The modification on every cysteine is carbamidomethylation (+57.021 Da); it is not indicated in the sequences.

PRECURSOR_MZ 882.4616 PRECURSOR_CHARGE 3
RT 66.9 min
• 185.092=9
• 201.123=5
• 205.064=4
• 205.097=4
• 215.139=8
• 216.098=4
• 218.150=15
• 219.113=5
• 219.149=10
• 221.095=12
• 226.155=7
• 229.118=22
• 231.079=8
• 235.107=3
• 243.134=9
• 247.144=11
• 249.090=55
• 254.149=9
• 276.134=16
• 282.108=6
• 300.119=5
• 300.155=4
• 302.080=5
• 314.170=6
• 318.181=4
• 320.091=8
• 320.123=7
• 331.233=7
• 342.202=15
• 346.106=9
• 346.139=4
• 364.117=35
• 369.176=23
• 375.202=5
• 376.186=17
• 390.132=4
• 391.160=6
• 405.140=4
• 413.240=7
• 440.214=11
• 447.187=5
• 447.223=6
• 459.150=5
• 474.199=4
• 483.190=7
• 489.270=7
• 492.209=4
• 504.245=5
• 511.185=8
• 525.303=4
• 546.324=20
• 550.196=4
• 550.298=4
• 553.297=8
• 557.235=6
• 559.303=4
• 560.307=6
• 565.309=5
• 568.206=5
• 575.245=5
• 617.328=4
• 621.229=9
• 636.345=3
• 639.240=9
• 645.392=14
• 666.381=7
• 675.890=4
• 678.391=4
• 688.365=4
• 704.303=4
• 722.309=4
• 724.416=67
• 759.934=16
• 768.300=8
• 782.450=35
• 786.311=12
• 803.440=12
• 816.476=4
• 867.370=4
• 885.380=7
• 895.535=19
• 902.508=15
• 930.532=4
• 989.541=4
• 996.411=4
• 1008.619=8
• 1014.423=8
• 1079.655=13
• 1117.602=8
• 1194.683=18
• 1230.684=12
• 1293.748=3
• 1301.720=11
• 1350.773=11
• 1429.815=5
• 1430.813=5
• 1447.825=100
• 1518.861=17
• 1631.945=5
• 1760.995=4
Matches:
1. M[Oxidation]TDFGAFVELAPGVDALLHVSQIAK, almost certain, 99%
Explained intensity: 83%
Bonds covered: 21 of 24
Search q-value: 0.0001
From protein: 30S ribosomal protein S1 (rps1, C7GDH9)
Taxon: Roseburia intestinalis
Neutral mass: 2644.363 Da
Order not fixed by the main ion series: M1-T2, S21-Q22, A24-K25
Fragment annotation: 185.092 -> b(2)-CH4SO, 201.123 -> y(2)-NH3, 205.097 -> internal FG, 215.139 -> internal EL-CO, 216.098 -> internal SQ, 218.150 -> y(2), 219.113 -> internal AF, 219.149 -> internal FV-CO, 221.095 -> a(2), 229.118 -> internal VE, 231.079 -> b(2)-H2O, 243.134 -> internal EL, 247.144 -> internal FV, 249.090 -> b(2), 254.149 -> internal PGV, 276.134 -> internal FGA, 300.119 -> b(3)-CH4SO, 300.155 -> internal DAL, 314.170 -> internal ELA, 318.181 -> internal AFV, 320.123 -> internal DFG, 331.233 -> y(3), 342.202 -> internal VEL, 346.106 -> b(3)-H2O, 364.117 -> b(3), 369.176 -> internal PGVD, 375.202 -> internal GAFV, 376.186 -> internal FVE, 391.160 -> internal DFGA, 413.240 -> internal VELA, 440.214 -> internal PGVDA, 447.187 -> b(4)-CH4SO, 447.223 -> internal AFVE, 483.190 -> a(4), 489.270 -> internal FVEL, 511.185 -> b(4), 546.324 -> y(5), 550.196 -> b(5)-H2O, 553.297 -> internal PGVDAL, 568.206 -> b(5), 575.245 -> b(6)-CH4SO, 621.229 -> b(6)-H2O, 639.240 -> b(6), 645.392 -> y(6), 675.890 -> y(13)^2, 722.309 -> b(7)-CH4SO, 724.416 -> y(14)^2, 759.934 -> y(15)^2, 768.300 -> b(7)-H2O, 782.450 -> y(7), 786.311 -> b(7), 816.476 -> y(16)^2, 867.370 -> b(8)-H2O, 885.380 -> b(8), 895.535 -> y(8), 930.532 -> y(18)^2, 996.411 -> b(9)-H2O, 1008.619 -> y(9), 1014.423 -> b(9), 1079.655 -> y(10), 1194.683 -> y(11), 1293.748 -> y(12), 1350.773 -> y(13), 1429.815 -> y(14)-H2O, 1430.813 -> y(14)-H2O+i, 1447.825 -> y(14), 1518.861 -> y(15), 1631.945 -> y(16), 1760.995 -> y(17)

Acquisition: In terms of species, the sample is from Roseburia intestinalis L1-82. Sample details: strain: L1-82; genome: PRJNA30005; medium: YCFA with 0.5% glucose; time: mid-exponential phase. Digestion enzyme: trypsin. Note that the data were acquired on Q Exactive with HCD fragmentation.